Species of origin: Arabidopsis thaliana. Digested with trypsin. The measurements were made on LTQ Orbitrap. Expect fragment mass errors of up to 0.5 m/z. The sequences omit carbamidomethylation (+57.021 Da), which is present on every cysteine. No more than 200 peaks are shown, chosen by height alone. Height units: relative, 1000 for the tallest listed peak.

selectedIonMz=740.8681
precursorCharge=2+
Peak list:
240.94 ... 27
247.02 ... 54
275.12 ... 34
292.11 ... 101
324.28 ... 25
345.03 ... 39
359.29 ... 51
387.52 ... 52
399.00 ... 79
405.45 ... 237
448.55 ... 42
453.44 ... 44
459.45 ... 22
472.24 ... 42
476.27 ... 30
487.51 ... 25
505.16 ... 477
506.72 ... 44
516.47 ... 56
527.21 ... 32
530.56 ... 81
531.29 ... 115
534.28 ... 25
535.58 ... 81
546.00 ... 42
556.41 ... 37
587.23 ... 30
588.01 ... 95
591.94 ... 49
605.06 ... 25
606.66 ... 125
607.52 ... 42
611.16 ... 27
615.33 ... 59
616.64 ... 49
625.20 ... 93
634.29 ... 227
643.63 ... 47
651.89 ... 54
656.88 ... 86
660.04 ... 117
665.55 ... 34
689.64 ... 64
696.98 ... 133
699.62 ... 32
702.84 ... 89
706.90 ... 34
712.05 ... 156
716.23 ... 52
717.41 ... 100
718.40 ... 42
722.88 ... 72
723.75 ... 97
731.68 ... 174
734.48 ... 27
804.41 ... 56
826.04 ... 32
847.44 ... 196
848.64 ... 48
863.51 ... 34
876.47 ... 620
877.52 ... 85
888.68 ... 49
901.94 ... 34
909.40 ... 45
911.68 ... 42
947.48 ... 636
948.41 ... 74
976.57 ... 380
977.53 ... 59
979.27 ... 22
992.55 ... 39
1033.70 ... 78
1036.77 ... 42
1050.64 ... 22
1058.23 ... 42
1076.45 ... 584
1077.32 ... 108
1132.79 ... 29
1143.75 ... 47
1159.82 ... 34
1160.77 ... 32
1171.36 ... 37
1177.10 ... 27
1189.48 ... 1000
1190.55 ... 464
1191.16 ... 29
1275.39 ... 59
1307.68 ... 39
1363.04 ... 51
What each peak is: 275.12 is b2-NH3, 292.11 is b2, 405.45 is b3, 505.16 is y5, 534.28 is b4, 587.23 is b5-H2O, 634.29 is y6, 717.41 is b6-NH3, 718.40 is b6-NH3 13C, 731.68 is precursor-H2O²⁺, 734.48 is b6, 847.44 is b7, 848.64 is b7 13C, 876.47 is y8, 877.52 is y8 13C, 947.48 is y9, 948.41 is y9 13C, 976.57 is b8, 977.53 is b8 13C, 1033.70 is b9, 1076.45 is y10, 1077.32 is y10 13C, 1189.48 is y11, 1190.55 is y11 13C
Peptide call: YKLEAEIEGSGER
Confidence: secure, 99%
Lower-ranked matches: none
Mods: none; Calculated mass: 1479.7205 Da; Precursor error: +0.7 ppm; Intensity explained: 62%; Bond coverage: 8 of 12; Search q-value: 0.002; Measured neutral mass: 1479.722 Da